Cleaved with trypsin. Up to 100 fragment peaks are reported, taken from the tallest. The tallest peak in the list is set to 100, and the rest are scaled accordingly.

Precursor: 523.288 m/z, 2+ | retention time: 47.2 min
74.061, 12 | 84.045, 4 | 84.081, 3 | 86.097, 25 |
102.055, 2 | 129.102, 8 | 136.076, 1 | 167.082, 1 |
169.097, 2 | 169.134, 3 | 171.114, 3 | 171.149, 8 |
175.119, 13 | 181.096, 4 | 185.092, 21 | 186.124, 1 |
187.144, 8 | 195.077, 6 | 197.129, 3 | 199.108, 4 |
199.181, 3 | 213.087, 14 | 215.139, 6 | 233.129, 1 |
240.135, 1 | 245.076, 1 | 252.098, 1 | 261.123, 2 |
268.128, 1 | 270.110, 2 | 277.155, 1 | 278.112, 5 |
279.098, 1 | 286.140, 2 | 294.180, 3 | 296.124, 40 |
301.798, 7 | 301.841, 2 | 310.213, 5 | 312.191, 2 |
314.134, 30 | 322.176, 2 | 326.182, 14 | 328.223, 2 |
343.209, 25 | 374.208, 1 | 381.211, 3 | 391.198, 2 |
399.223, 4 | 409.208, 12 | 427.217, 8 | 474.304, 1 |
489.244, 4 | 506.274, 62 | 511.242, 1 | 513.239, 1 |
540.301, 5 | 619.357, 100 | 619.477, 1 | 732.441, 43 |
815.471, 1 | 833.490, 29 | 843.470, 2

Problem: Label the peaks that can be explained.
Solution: 619.36 (y5) | 506.27 (y4) | 732.44 (y6) | 296.12 (b3-H2O) | 314.13 (b3) | 833.49 (y7) | 343.21 (y3) | 86.10 (imm(L/I)) | 185.09 (a2) | 326.18 (y3-NH3) | 213.09 (b2) | 175.12 (y1) | 74.06 (imm(T)) | 409.21 (b4-H2O) | 427.22 (b4) | 187.14 (internal TL-CO) | 215.14 (internal TL) | 195.08 (b2-H2O) | 540.30 (b5) | 310.21 (internal TLL-H2O) | 181.10 (internal PT-H2O) | 199.11 (internal PT) | 489.24 (y4-NH3) | 399.22 (a4) | 197.13 (internal TL-H2O) | 171.11 (internal PT-CO) | 294.18 (internal PTL-H2O) | 261.12 (internal YP) | 312.19 (internal PTL) | 286.14 (a3) | 169.10 (internal PA) | 328.22 (internal TLL) | 815.47 (y7-H2O) | 233.13 (internal YP-CO) | 277.16 (internal LY) | 374.21 (internal LYP) | 136.08 (imm(Y))

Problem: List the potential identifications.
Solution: DPTLLYPAR
ID confidence: 0.99

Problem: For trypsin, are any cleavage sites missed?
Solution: None present.

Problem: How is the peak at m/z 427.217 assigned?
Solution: Peak m/z 427.217 -> b4: the first 4 residues (DPTL), charge 1+.

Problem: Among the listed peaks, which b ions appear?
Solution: b2, b3, b4 and b5.